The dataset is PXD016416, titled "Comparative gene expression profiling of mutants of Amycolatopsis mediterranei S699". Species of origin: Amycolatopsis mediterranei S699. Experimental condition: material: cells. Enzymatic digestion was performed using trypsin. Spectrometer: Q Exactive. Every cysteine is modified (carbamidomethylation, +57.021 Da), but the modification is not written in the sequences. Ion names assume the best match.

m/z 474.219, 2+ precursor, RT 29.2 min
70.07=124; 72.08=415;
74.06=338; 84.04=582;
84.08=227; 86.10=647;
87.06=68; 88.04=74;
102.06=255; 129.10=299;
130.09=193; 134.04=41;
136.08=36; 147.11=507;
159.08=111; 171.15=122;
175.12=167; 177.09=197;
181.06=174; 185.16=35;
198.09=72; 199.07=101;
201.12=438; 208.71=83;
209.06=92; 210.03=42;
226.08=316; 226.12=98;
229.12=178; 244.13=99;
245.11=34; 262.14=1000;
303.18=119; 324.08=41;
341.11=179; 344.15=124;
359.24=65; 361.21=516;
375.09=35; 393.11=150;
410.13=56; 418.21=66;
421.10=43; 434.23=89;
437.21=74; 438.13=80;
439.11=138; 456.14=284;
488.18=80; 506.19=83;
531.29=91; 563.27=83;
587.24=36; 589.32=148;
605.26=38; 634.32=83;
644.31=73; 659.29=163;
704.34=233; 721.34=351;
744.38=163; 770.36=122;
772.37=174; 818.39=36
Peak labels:
* 147.11 = y1
* 262.14 = y2
* 361.21 = y3
* 589.32 = y5
* 704.34 = y6
* 818.39 = y7
* 129.10 = y1-H2O
* 130.09 = y1-NH3
* 244.13 = y2-H2O
* 245.11 = y2-NH3
* 226.08 = b2-H2O
* 341.11 = b3-H2O
* 456.14 = b4-H2O
* 102.06 = a1
* 201.12 = int DL-CO
* 229.12 = int DL
* 344.15 = int DDL
* 72.08 = Imm-V
* 84.04 = Imm-E-H2O
* 84.08 = Imm-K-NH3
* 86.10 = Imm-L/I
* 87.06 = Imm-N
* 88.04 = Imm-D
Likeliest peptide: ENDDLVDK (very strong)
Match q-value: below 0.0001 | Organism: Amycolatopsis mediterranei | Stretches of unproven order: D4-L5